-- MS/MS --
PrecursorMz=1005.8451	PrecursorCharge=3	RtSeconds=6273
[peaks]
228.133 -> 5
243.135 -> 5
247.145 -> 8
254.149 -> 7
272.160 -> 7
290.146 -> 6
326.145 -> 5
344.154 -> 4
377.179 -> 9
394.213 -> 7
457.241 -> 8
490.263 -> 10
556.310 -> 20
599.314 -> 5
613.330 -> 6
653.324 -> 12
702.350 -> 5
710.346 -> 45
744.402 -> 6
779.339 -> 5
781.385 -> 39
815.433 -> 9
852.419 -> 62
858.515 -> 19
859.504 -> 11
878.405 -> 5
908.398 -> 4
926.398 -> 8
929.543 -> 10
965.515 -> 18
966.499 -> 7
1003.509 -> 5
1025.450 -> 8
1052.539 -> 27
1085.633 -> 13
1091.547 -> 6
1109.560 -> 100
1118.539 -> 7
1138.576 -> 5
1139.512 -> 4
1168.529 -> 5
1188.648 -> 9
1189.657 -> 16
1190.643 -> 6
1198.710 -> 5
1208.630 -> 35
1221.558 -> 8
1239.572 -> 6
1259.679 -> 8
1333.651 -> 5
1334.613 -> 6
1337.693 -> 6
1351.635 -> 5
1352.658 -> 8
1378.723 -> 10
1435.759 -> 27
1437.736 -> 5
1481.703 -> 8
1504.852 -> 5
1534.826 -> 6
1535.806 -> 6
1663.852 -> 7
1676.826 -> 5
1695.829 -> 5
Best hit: GQSALVGSSYMSALEVGGLVGSIAAGYLSDR [almost certain]
Mods: none
Molecular formula: C130H211N35O45S
Protein: Glucose-6-phosphate exchanger SLC37A4 (SLC37A4, O43826)
Protein positions: 256-286
Species: Homo sapiens
Residues the ladder does not order: G1-A4, S8-S12, G18-L19, D30-R31
What each peak is: int GGL (228.133); int LE (243.135); int SAL-18 (254.149); int SAL (272.160); y2 (290.146); b4-18 (326.145); b4 (344.154); y3 (377.179); b5 (457.241); y4 (490.263); b6 (556.310); b7 (613.330); y5 (653.324); y6 (710.346); y7 (781.385); y8 (852.419); y9 (965.515); y10 (1052.539); y11-18 (1091.547); y11 (1109.560); b12 (1168.529); y12 (1208.630); b13-18 (1221.558); b13 (1239.572); b14 (1352.658); y14 (1378.723); y15 (1435.759); b15 (1481.703); y16 (1534.826); y17 (1663.852)

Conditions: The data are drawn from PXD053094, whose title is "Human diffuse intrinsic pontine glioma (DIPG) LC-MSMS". Species of origin: Homo sapiens. The sample: material: anti-Flag immunoprecipitate from whole-cell lysate; extract: Flag affinity pull-down, SDS-PAGE gel bands. Enzymatic digestion was performed using trypsin. The peptide ions were fragmented by HCD; the mass spectrometer was Q Exactive HF.